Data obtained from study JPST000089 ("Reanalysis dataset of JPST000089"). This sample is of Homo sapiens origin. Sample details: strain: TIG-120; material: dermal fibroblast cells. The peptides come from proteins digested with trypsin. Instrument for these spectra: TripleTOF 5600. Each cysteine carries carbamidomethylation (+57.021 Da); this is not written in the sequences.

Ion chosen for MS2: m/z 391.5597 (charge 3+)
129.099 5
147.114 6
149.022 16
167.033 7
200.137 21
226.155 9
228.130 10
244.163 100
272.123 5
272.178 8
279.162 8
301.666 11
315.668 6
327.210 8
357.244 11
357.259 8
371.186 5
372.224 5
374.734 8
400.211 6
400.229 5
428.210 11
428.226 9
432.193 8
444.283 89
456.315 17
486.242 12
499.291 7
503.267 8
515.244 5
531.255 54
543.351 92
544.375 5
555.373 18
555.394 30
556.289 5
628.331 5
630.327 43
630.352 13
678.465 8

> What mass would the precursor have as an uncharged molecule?
It is 1171.657 Da, since (m/z − 1.00728) × 3 gives that value.

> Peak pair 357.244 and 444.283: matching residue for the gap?
The residue matching the gap of 87.039 is serine (S), residue mass 87.032.

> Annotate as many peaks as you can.
y_2 at 244.163 | y_5 at 543.351 | y_4 at 444.283 | b_5 at 531.255 | b_6 at 630.327 | y_3 at 357.244 | y_2-H2O at 226.155 | y_5++ at 272.178 | a_5 at 503.267 | b_4 at 432.193 | b_8-NH3++ at 400.211 | y_1 at 147.114 | b_6++ at 315.668 | int. GDV at 272.123

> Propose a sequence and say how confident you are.
MKGDVVVSLPK (99%)

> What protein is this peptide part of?
Neuroblast differentiation-associated protein AHNAK (AHNAK, Q09666), residues 3685 to 3695.